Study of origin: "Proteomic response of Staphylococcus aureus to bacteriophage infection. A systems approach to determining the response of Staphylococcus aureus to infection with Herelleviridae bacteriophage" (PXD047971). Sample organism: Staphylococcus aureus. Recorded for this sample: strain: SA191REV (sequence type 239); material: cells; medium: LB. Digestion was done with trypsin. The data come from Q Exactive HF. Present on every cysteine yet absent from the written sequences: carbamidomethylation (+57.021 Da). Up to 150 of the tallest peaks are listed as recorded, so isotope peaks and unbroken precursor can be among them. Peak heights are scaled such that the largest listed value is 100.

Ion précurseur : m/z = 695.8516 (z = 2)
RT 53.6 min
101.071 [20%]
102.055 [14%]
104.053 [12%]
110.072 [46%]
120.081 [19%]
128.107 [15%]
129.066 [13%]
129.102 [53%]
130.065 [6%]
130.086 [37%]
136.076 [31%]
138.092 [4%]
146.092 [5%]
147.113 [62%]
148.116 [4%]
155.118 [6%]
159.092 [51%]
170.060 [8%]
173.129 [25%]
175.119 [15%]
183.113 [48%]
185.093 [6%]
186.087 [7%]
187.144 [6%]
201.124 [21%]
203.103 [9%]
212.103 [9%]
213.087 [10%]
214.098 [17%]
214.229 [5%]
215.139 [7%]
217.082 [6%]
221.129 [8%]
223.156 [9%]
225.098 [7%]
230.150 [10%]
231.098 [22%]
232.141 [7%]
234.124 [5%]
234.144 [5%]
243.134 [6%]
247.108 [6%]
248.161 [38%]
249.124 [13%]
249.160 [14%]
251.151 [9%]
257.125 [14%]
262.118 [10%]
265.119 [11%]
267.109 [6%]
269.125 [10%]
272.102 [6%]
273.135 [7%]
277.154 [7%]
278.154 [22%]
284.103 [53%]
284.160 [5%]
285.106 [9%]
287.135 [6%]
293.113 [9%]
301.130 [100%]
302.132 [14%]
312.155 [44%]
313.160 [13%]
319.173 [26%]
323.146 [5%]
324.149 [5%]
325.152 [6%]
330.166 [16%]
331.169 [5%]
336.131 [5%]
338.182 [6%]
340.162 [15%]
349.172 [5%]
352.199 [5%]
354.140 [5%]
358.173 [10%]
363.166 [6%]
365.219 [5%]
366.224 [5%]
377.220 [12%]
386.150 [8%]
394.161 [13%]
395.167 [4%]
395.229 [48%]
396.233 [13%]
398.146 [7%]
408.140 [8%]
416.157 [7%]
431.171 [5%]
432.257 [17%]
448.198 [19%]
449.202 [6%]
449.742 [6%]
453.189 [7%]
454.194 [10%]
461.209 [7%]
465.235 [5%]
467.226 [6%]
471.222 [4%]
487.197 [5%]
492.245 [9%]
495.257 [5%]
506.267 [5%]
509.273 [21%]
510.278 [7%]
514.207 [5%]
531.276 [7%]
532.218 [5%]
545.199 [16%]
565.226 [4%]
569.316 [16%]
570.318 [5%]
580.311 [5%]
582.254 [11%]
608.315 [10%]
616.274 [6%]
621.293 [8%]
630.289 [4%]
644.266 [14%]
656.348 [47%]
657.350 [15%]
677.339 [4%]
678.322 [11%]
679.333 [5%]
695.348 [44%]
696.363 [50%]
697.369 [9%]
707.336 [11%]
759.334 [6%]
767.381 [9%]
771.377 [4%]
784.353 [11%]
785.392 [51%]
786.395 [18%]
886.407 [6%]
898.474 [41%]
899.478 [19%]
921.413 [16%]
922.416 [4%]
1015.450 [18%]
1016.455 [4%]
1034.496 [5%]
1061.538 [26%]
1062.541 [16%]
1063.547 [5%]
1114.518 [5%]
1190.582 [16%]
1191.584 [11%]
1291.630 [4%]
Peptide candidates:
#1 VTEYLESHISGR, 99%
Modifications: none
Intensity explained: 32%
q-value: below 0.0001
Protein match: Pantothenate synthetase (panC, P65658)
Position in protein: 228-239
Species: Staphylococcus aureus
Precursor neutral mass: 1389.689 Da
Peaks accounted for: 785.392 y7; 183.113 b2-18; 656.348 y6; 110.072 H immonium; 312.155 b3-18; 898.474 y8; 136.076 Y immonium; 1061.538 y9; 319.173 y3; 173.129 a2; 201.124 b2; 899.478 y8 isotope; 786.395 y7 isotope; 432.257 y4; 330.166 b3; 1062.541 y9 isotope; 569.316 y5; 1190.582 y10; 657.350 y6 isotope; 175.119 y1; 102.055 E immonium; 394.161 internal-TEY; 313.160 b3-18 isotope; 1191.584 y10 isotope; 767.381 y7-18; 232.141 y2; 531.276 y9^2; 467.226 internal-LESH; 338.182 internal-SHI; 449.742 y8^2; 570.318 y5 isotope; 331.169 b3 isotope; 336.131 internal-ESH-18; 354.140 internal-ESH; 1063.547 y9 2nd isotope; 471.222 b8-18^2; 395.167 internal-TEY isotope; 1291.630 y11